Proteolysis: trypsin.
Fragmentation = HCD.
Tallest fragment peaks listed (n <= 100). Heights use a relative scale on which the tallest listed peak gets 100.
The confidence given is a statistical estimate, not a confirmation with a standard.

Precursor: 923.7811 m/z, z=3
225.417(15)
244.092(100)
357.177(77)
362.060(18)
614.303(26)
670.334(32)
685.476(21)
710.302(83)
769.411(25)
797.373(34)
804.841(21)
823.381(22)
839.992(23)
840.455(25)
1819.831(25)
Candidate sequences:
* DQIIEAVSAMSVM[Oxidation]DVVELISAM[Oxidation]EEK	0.45
* DQIIEAVSAM[Oxidation]SVMDVVELISAM[Oxidation]EEK	0.45
Observed mass: 2768.321 Da
Assignments (best match): 244.092 b(2)+; 357.177 b(3)+; 670.334 b(6)+; 710.302 y(6)+; 769.411 b(7)+; 823.381 y(7)+